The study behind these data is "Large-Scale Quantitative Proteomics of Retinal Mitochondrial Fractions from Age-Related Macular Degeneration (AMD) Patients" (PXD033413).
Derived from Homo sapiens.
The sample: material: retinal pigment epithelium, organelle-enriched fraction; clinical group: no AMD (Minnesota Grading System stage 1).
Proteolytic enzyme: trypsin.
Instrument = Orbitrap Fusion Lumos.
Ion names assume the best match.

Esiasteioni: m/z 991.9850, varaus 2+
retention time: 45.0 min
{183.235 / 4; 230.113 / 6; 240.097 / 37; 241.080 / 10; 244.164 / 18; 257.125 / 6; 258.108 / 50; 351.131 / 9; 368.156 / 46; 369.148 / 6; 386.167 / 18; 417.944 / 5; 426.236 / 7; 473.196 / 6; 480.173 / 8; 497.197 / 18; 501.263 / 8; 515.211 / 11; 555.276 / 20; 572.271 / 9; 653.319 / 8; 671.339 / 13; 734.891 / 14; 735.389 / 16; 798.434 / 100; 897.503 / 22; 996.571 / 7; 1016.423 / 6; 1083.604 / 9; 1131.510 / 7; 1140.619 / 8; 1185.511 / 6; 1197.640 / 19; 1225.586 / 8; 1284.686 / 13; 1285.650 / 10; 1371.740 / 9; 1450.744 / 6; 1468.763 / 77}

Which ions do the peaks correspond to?
y2 +PK (244.164), y4 +QE (501.263), y7 +PTV (798.434), y8 +V (897.503), y9 +V (996.571), y10 +S (1083.604), y11 +G (1140.619), y12 +G (1197.640), y13 +S (1284.686), y15 +PS (1468.763), y15(2+) (734.891), b2 +EQ (258.108), b3 +Q (386.167), b4 +E (515.211), y15-18 (1450.744), b2-18 (240.097), b2-17 (241.080), b3-18 (368.156), b4-18 (497.197), a2 (230.113), int QQ (257.125), int PTVQ (426.236), int PSSGGS (473.196), int PTVQE (555.276), y15(2+) M+1 (735.389)

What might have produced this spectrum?
EQQEPSSGGSVVPTVQEPK
How sure: almost certain, 99%